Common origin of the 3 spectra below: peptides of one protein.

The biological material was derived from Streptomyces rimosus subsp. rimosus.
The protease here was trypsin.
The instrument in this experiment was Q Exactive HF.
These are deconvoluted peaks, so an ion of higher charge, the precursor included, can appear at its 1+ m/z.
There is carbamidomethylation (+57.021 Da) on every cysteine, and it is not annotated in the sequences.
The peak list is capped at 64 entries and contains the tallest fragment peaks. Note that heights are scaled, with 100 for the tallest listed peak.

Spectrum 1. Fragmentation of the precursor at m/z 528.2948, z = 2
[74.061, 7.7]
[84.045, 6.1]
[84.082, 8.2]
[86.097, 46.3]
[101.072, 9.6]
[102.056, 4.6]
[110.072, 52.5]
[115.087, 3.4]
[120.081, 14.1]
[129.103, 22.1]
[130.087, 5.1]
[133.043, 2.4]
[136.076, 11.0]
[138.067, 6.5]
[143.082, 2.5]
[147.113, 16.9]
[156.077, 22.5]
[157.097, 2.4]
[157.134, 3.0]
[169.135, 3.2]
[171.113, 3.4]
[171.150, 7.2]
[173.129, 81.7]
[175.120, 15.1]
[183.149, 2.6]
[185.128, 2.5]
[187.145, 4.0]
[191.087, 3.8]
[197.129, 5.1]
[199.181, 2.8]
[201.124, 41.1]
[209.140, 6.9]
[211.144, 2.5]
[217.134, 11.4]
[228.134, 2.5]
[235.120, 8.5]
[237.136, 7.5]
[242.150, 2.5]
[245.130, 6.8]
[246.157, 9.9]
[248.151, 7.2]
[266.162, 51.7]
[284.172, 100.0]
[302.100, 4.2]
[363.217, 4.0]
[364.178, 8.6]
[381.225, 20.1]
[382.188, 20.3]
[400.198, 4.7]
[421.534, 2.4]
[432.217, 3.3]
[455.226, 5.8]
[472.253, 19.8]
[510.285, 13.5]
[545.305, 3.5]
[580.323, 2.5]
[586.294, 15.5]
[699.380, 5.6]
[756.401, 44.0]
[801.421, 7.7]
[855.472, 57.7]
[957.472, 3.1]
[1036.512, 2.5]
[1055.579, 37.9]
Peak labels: 74.061 (a_1); 84.045 (immonium E-18); 86.097 (immonium L/I); 102.056 (immonium E); 173.129 (a_2); 175.120 (y_1); 201.124 (b_2); 246.157 (y_2); 455.226 (y_4-17); 472.253 (y_4); 586.294 (y_5); 699.380 (y_6); 756.401 (y_7); 855.472 (y_8)
Matches: {"TVVGLNPEAR": "very strong, 99%"}

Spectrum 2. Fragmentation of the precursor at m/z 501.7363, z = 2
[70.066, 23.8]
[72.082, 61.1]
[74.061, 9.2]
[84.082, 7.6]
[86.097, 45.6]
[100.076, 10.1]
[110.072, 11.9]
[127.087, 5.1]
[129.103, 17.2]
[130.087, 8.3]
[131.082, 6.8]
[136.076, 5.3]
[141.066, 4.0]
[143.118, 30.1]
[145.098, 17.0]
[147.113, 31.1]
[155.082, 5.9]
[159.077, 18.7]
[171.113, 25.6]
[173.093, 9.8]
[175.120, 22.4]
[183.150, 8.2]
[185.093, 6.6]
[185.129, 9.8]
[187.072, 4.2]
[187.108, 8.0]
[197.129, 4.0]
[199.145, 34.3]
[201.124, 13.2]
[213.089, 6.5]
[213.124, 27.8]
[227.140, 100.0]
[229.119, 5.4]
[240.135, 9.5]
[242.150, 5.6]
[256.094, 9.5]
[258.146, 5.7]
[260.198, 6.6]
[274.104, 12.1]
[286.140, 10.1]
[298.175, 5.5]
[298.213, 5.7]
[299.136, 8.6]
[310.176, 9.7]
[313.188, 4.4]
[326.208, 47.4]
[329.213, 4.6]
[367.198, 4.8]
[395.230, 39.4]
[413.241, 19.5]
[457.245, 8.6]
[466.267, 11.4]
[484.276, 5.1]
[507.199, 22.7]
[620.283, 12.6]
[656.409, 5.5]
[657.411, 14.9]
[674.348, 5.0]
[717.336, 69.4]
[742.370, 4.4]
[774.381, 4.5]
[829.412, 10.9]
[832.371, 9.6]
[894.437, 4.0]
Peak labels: 70.066 (immonium P); 72.082 (immonium V); 86.097 (immonium L/I); 143.118 (a_2); 171.113 (b_2); 175.120 (y_1); 258.146 (a_3); 286.140 (b_3); 507.199 (y_4); 620.283 (y_5); 717.336 (y_6); 832.371 (y_7)
Matches: {"VADPLGCDR": "very strong, 99%"}

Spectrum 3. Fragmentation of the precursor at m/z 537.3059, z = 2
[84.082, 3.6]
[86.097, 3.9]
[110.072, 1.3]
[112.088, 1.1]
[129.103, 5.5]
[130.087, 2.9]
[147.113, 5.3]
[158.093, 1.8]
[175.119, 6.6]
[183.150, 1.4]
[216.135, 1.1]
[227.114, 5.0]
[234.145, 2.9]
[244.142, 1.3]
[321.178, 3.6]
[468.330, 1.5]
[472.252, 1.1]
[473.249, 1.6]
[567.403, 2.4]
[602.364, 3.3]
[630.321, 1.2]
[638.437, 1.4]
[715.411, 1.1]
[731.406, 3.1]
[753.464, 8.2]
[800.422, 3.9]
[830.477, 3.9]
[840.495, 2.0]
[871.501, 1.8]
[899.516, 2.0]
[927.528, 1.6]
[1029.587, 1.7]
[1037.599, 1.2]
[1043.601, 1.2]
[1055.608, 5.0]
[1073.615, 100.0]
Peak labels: 86.097 (immonium L/I); 112.088 (immonium R-17); 158.093 (y_1-17); 175.119 (y_1); 227.114 (b_2-17); 244.142 (b_2); 472.252 (b_4); 602.364 (y_6); 630.321 (b_6); 731.406 (y_7); 800.422 (b_8); 830.477 (y_8); 1073.615 (prec)
Matches: {"SRVEGTIGVR": "very strong, 99%"}

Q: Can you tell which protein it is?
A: Phenylalanine--tRNA ligase beta subunit (pheT, A0ABY3ZAC5).

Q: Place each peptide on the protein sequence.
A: VADPLGCDR (216-224), TVVGLNPEAR (229-238), SRVEGTIGVR (279-288).

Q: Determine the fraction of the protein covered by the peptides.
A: 29 of 842 residues, which is 3%.